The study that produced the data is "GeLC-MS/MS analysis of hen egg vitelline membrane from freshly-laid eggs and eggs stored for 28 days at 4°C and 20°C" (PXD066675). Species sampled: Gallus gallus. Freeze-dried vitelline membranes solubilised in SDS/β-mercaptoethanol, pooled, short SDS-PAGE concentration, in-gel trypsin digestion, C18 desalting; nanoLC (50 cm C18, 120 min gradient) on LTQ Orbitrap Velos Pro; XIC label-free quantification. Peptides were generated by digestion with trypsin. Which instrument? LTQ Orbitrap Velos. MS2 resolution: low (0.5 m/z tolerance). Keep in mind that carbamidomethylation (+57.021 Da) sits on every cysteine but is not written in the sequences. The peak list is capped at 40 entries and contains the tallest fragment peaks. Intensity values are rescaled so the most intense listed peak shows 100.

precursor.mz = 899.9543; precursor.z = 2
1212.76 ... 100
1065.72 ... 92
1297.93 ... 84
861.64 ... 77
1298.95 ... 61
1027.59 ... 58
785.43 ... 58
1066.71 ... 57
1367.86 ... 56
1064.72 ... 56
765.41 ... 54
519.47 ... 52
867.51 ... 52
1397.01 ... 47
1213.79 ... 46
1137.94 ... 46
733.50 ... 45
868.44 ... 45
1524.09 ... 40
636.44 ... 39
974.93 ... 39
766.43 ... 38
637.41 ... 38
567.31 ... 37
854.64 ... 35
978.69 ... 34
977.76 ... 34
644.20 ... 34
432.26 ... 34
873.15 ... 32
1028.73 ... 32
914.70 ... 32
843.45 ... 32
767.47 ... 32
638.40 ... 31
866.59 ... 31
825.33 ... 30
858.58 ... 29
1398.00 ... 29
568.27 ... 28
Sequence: SFYTYYLQTLSGVTR (0.99)
Mods: none
Formula: C84H123N19O25
Precursor mass error: +0.2 ppm
Intensity explained: 23%
Backbone bonds with an ion: 7 of 14
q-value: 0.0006
Taxon: Gallus gallus
Measured neutral mass: 1797.894 Da
Ions assigned:
  432.26 y4
  519.47 y5
  733.50 y7
  861.64 y8
  974.93 y9
  1137.94 y10
  825.33 b6
  1367.86 b11
  1524.09 b13